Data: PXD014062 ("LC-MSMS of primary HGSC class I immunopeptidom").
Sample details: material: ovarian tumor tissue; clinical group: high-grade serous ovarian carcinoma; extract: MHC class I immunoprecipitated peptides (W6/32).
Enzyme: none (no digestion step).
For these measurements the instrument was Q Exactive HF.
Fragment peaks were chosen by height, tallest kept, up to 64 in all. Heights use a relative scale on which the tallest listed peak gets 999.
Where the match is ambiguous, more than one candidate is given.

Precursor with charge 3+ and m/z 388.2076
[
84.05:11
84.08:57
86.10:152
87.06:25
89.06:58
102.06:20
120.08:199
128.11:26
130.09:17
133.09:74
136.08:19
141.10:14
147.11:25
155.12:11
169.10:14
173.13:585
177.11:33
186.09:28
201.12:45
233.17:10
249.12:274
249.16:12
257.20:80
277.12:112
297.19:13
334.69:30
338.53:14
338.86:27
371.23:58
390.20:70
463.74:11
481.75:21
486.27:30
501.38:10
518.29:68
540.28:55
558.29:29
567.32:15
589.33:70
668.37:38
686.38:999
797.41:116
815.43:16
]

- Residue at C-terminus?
  K, that is, lysine.

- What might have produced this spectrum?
  1. SIFEPAKGGEK (confidence 99%)

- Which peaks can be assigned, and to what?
  84.05 is imm(E-18), 84.08 is imm(K-17), 86.10 is imm(L/I), 102.06 is imm(E), 120.08 is imm(F), 130.09 is y1-17, 141.10 is int(PA-28), 147.11 is y1, 169.10 is int(PA), 173.13 is a2, 201.12 is b2, 249.12 is int(FE-28), 277.12 is int(FE), 297.19 is int(PAK), 334.69 is y7-18(2+), 390.20 is y4, 481.75 is y9(2+), 518.29 is y5, 540.28 is int(PAKGGE), 589.33 is y6, 668.37 is y7-18, 686.38 is y7, 797.41 is y8-18, 815.43 is y8

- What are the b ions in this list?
  b2.